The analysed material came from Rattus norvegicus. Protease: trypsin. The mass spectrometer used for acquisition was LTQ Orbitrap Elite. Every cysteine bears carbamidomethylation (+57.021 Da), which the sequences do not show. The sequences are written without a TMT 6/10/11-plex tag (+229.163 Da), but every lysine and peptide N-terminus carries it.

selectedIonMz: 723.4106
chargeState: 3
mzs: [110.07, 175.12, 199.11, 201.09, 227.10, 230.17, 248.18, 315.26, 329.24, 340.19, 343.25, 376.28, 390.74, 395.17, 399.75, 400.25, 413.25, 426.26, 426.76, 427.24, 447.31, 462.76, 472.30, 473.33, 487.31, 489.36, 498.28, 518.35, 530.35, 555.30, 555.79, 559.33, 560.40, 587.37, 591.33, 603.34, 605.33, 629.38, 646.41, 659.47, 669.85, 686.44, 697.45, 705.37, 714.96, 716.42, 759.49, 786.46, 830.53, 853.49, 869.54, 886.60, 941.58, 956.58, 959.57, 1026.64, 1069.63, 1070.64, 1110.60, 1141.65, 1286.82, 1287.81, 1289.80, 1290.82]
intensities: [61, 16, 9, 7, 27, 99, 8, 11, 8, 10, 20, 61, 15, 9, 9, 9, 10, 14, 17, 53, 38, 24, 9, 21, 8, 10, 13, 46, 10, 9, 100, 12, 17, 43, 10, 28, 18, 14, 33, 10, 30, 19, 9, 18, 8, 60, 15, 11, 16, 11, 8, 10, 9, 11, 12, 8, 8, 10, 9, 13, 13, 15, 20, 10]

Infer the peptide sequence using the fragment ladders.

At charge 3+, a precursor m/z of 723.4106 gives a neutral mass of 2167.210 Da.

y series, read from the C-terminus, beginning at water plus a proton (19.018):
y1 376.28: +357.26 = K(+229.16)
y2 447.31: +71.03 = A
y3 518.35: +71.04 = A
y4 646.41: +128.06 = Q
y5 759.49: +113.08 = L/I
y6 830.53: +71.04 = A
y7 959.57: +129.04 = E
Subtracting the last y ion from MH+: 1208.65 = a stretch of undetermined residues

Start at 1.007 (a proton) and follow the b series from the N-terminus:
b2 472.30: +471.29 = a gap that fits E + L/I, after taking off the terminal +229.16 (order open)
b3 603.34: +131.04 = M
b4 716.42: +113.08 = L/I
b5 853.49: +137.07 = H

Across the two ladders, b 853.49 to the complement of y 959.57: 356.16 = a stretch of undetermined residues

From these steps alone: (471.29 Da)MLH(356.16 Da)EALQAAK. Each L may be isoleucine.

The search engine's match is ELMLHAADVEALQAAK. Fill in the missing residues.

[TMT6plex]-EL accounts for the 471.29 gap (calc. 471.290).
AADV accounts for the 356.16 gap (calc. 356.170).
Calculated mass 2167.208 Da; observed 2167.210 Da.

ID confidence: fairly confident, 95%
Annotation: 376.28 = y1+, 447.31 = y2+, 518.35 = y3+, 646.41 = y4+, 759.49 = y5+, 830.53 = y6+, 959.57 = y7+, 472.30 = b2+, 603.34 = b3+, 716.42 = b4+, 853.49 = b5+, 427.24 = b5++, 462.76 = b6++, 498.28 = b7++, 555.79 = b8++, 605.33 = b9++, 669.85 = b10++, 705.37 = b11++, 629.38 = y4-NH3+, 201.09 = int EA, 395.17 = int HAAD, 110.07 = imm. H, 230.17 = whole tag